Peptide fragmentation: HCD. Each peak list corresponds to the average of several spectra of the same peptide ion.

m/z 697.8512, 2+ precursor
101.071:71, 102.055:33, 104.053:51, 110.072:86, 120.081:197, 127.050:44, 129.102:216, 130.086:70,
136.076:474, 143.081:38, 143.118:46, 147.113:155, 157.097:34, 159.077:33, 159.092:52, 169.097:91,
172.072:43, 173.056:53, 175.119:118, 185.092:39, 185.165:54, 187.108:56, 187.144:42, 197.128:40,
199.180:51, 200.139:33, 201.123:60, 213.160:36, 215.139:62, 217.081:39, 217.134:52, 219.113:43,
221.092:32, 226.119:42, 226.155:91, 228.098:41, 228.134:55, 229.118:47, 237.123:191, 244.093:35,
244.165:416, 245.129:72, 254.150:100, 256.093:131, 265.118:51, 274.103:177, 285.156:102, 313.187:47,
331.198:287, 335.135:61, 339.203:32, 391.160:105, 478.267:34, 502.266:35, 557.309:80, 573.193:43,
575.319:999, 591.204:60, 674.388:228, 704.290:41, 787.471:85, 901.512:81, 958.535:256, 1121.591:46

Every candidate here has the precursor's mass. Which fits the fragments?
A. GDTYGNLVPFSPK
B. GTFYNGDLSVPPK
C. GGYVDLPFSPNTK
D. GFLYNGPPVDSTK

The answer is A.

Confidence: 99%
Fragment matches:
| m/z | ion |
|---|---|
| 120.081 | Imm-F |
| 129.102 | y1-H2O |
| 130.086 | y1-NH3 |
| 136.076 | Imm-Y |
| 147.113 | y1 |
| 157.097 | int(SP-CO) |
| 172.072 | int(GN) |
| 173.056 | b2 |
| 185.092 | int(SP) |
| 185.165 | int(LV-CO) |
| 197.128 | int(VP) |
| 200.139 | int(NL-CO) |
| 213.160 | int(LV) |
| 217.081 | int(DT) |
| 217.134 | int(PF-CO) |
| 221.092 | int(YG) |
| 226.155 | y2-H2O |
| 228.134 | int(NL) |
| 237.123 | int(TY-CO) |
| 244.165 | y2 |
| 245.129 | int(PF) |
| 256.093 | b3-H2O |
| 265.118 | int(TY) |
| 274.103 | b3 |
| 285.156 | int(GNL) |
| 313.187 | y3-H2O |
| 331.198 | y3 |
| 335.135 | int(YGN) |
| 478.267 | y4 |
| 557.309 | y5-H2O |
| 575.319 | y5 |
| 591.204 | b6-NH3 |
| 674.388 | y6 |
| 704.290 | b7-NH3 |
| 787.471 | y7 |
| 901.512 | y8 |
| 958.535 | y9 |
| 1121.591 | y10 |